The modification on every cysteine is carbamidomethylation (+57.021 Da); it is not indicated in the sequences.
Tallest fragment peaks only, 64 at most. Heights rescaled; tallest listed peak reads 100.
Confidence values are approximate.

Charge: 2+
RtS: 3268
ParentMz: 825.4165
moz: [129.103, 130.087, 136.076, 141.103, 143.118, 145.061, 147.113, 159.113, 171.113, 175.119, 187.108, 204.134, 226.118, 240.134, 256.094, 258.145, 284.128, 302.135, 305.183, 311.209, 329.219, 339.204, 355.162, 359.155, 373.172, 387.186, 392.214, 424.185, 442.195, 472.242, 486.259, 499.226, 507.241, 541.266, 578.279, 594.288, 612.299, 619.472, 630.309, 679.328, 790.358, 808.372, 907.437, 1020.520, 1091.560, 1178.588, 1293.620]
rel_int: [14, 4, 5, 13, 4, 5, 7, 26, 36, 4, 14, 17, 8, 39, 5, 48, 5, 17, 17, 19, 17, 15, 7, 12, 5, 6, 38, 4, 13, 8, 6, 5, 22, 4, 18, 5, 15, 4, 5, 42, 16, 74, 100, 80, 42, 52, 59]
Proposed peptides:
1. LGSVDSALVETADSTGK (confidence 99%)
Chemical formula: C68H116N18O29; Error: +1.7 ppm; Bonds covered: 15 of 16; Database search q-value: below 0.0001; Measured neutral mass: 1648.818 Da; Order not fixed by the main ion series: L1-G2
Identified fragments: 907.437 y9, 1020.520 y10, 808.372 y8, 1293.620 y13, 1178.588 y12, 258.145 b3, 679.328 y7, 1091.560 y11, 240.134 b3-H2O, 392.214 y4, 171.113 b2, 507.241 y5, 578.279 y6, 204.134 y2, 302.135 int SVD, 305.183 y3, 790.358 y8-H2O, 339.204 b4-H2O, 612.299 b7-H2O, 129.103 y1-H2O, 187.108 y2-NH3, 359.155 int GSVD, 472.242 b5, 147.113 y1, 387.186 int DSAL, 630.309 b7, 373.172 int VDSA, 145.061 int GS, 130.087 y1-NH3, 541.266 b6-H2O, 143.118 a2

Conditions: The sample material stems from Microbacterium sp. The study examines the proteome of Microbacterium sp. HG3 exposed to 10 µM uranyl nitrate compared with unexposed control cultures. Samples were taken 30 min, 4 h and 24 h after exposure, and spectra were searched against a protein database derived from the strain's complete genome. Protein cleavage by trypsin. MS/MS acquired on Q Exactive HF.